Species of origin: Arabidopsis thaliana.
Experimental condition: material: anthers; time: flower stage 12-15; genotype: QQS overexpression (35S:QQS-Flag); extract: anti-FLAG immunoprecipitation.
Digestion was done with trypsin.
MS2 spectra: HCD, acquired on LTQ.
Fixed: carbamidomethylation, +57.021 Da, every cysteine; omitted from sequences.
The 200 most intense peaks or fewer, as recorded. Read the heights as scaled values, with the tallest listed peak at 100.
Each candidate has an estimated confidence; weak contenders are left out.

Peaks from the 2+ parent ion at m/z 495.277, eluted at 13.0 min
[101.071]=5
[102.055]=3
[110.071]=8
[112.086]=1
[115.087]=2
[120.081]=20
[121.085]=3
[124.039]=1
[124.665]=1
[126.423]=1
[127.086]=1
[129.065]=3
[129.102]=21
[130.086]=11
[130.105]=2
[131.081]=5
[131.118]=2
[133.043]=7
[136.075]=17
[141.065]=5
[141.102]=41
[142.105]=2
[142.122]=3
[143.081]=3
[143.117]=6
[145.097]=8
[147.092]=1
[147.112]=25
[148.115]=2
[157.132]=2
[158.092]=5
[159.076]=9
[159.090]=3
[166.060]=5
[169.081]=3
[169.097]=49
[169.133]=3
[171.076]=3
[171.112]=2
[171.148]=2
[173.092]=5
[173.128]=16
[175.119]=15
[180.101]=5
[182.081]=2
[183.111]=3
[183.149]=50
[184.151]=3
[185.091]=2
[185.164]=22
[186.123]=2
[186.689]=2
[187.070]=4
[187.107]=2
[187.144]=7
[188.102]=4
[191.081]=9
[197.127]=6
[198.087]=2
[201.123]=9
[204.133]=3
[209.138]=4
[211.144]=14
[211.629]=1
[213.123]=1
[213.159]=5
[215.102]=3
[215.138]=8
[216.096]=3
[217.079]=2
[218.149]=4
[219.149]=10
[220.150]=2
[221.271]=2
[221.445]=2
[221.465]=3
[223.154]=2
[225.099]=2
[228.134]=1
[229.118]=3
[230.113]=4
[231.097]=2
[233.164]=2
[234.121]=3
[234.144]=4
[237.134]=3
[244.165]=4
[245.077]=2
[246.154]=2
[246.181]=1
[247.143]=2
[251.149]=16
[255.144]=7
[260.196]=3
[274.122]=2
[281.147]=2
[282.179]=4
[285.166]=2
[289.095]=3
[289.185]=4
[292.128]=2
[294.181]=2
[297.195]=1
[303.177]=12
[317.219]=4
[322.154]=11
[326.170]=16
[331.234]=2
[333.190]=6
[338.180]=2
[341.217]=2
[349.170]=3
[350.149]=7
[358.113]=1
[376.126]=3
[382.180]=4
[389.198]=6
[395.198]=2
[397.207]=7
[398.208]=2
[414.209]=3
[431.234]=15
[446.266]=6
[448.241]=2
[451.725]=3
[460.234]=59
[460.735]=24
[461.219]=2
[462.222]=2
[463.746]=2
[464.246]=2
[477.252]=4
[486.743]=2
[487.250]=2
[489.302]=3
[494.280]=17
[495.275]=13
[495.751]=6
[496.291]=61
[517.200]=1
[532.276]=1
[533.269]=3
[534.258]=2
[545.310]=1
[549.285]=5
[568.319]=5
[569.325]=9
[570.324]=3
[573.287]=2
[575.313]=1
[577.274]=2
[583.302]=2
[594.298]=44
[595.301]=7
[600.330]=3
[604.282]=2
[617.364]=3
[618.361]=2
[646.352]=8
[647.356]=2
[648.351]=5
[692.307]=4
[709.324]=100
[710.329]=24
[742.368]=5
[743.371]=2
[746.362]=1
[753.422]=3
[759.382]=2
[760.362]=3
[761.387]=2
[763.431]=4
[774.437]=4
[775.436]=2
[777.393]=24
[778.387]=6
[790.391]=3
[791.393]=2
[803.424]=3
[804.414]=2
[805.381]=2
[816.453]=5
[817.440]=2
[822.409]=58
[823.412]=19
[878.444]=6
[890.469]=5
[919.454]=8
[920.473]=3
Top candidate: VLCQSIAAK (strong, 90%)
Chemical formula: C42H76N12O13S
Theoretical neutral mass: 988.5376 Da
Backbone bonds with an ion: 7 of 8
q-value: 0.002
Measured neutral mass: 988.539 Da
Assigned peaks:
101.071,Imm-Q
129.102,y1-H2O
130.086,y1-NH3
130.105,y1-H2O M+1
133.043,Imm-C(cam)
147.112,y1
148.115,y1 M+1
185.164,a2
201.123,y2-NH3
213.159,b2
218.149,y2
289.185,y3
389.198,y7++
489.302,y5
495.275,p++
600.330,y6-NH3
617.364,y6
759.382,y7-H2O
760.362,y7-NH3
777.393,y7
890.469,y8
Another precursor seems to contribute: APIDYQGAR [z=2] - b2 169.097, y1 175.119, y2 246.154, b3 282.179, y3 303.177, b4 397.207, y4 431.234, y5 594.298, y6 709.324, y7 822.409, y8 919.454